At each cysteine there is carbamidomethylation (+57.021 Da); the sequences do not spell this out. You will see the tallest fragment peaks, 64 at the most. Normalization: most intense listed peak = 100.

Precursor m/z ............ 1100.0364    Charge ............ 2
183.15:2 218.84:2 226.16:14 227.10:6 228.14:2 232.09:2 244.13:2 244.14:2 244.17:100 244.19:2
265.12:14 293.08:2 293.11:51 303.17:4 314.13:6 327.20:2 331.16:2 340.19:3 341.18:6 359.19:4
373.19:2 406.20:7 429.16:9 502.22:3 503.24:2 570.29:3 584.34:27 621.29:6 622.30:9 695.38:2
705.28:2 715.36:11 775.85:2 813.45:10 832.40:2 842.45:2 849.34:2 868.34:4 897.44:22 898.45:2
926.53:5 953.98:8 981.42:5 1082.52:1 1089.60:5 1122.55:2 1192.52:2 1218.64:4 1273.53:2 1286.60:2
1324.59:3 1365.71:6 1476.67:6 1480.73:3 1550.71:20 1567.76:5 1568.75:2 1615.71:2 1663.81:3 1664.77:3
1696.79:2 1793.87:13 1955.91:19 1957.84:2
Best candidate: YELPESDFEYITQPKDPK [firm, 99%]
Modifications: none; Monoisotopic mass: 2198.0419 Da; Error: +7.4 ppm; Matched intensity: 76%; Cleavages seen: 13 of 17; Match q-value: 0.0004; Protein: Tr-type G domain-containing protein (NEMVEDRAFT_v1g162182, A7RSB9); Location: 67-84; Organism: Nematostella vectensis; Neutral mass: 2198.058 Da; Specificity: one end was not made by the enzyme; Order not fixed by the main ion series: Y1-E2, T12-Q13, P14-K15, P17-K18
Peak annotations: y2-H2O at 226.16; internal PE at 227.10; y2 at 244.17; a2 at 265.12; b2 at 293.11; internal PES at 314.13; internal ELP at 340.19; y3-H2O at 341.18; y3 at 359.19; b3 at 406.20; internal PESD at 429.16; b4 at 503.24; y5 at 584.34; y6-NH3 at 695.38; internal PESDFE at 705.28; y7 at 813.45; y15++ at 897.44; y8 at 926.53; y16++ at 953.98; b8 at 981.42; y9 at 1089.60; y10 at 1218.64; b10 at 1273.53; y11 at 1365.71; y12 at 1480.73; y13 at 1567.76; b13 at 1615.71; y14 at 1696.79; y15 at 1793.87; b16 at 1955.91

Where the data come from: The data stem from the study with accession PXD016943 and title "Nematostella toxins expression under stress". The specimen is from Nematostella vectensis. Three female polyps per tube frozen in liquid nitrogen, lysed in 8 M urea/400 mM ammonium bicarbonate, centrifuged, BCA assay; 10 µg protein analysed by LC-MS/MS on Q Exactive Plus, label-free quantification, technical triplicates. Experimental condition: material: whole polyps (3 females pooled); strain: North Carolina population; treatment: control (20 °C, normal conditions). Digestion protease: trypsin. The peptide ions were fragmented by HCD.